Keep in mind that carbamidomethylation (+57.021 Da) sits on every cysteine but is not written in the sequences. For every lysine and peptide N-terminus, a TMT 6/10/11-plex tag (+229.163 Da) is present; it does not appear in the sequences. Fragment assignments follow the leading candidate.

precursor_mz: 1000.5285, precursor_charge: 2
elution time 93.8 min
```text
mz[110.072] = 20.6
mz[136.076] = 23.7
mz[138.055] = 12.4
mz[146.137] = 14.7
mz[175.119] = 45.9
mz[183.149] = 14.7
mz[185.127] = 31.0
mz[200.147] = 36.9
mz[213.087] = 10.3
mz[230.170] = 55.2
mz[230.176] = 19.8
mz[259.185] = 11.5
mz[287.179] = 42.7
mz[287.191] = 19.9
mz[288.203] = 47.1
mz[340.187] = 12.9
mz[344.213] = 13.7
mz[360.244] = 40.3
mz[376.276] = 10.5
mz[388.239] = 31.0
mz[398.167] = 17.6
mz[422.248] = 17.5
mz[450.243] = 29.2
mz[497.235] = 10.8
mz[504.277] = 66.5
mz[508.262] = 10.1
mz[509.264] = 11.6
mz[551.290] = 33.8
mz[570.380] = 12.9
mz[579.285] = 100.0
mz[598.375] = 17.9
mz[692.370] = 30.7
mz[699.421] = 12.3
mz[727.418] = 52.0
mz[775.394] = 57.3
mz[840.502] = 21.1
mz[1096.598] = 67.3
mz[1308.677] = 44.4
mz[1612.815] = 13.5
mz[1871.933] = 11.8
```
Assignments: 175.119 [y1], 230.170 [cleaved tag], 287.191 [b1], 288.203 [y2], 340.187 [PLE internal], 360.244 [a2], 388.239 [b2], 504.277 [y4], 570.380 [a4], 598.375 [b4], 699.421 [a5], 727.418 [b5], 775.394 [y7], 840.502 [b6], 1612.815 [y15]
Match: GTPLELVNGDGVDSEIR [99%]
Modifications: only the fixed ones
Monoisotopic mass: 1999.0425 Da
Mass error: -0.0 ppm
Bonds covered: 9 of 16
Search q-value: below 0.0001
Protein match: Phosphatidylinositol 4-kinase beta (PI4KB, Q9UBF8)
Protein positions: 72-88
Protein's organism: Homo sapiens
Neutral mass: 1999.042 Da

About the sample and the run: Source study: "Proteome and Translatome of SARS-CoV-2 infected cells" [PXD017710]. The origin of the sample is Homo sapiens. The sample: run type: fraction series; material: cells; fraction: 2. Digested with trypsin. The peptide ions were fragmented by HCD; the mass spectrometer was Q Exactive HF.